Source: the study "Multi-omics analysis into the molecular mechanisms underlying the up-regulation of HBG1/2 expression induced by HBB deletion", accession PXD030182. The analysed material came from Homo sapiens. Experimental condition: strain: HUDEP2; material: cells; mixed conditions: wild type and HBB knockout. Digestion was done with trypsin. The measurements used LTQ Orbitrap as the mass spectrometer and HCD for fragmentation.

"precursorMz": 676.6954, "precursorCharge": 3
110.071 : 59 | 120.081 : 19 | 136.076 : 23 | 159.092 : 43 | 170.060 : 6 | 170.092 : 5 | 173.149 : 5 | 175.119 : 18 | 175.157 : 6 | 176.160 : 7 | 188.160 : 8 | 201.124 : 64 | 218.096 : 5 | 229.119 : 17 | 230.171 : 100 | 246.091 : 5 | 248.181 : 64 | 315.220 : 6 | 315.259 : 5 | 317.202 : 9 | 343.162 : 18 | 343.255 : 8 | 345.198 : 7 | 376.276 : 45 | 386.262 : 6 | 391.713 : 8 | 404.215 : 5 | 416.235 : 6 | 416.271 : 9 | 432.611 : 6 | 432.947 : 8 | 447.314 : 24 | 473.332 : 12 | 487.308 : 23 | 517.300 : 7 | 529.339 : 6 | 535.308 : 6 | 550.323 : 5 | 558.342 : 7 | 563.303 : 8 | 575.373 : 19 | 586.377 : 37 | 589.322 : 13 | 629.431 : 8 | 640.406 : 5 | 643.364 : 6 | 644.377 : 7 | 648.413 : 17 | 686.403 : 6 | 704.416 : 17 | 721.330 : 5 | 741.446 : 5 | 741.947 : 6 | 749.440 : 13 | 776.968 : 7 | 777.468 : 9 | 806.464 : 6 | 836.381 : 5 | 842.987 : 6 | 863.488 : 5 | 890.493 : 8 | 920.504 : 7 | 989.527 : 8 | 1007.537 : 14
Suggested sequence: [+229.1629]-SVAVYGGGSMWEQAK[+229.1629]
Reliability: very high
Modified residues: a TMT 6/10/11-plex tag on the N-terminus and a TMT 6/10/11-plex tag on K15 | Elemental formula: C85[13C]8H144N20[15N]2O26S | Theoretical neutral mass: 2027.0552 Da | Mass error: +4.5 ppm | Share of listed intensity explained: 45% | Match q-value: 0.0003 | Measured neutral mass: 2027.064 Da
Marked peaks:
mz,ion
136.076,Y immonium
159.092,W immonium
230.171,intact tag
317.202,b1
376.276,y1
416.271,b2
447.314,y2
487.308,b3
558.342,y3-17
575.373,y3
586.377,b4
686.403,y4-18
704.416,y4
749.440,b5
806.464,b6
863.488,b7
890.493,y5
920.504,b8
989.527,b9-18
1007.537,b9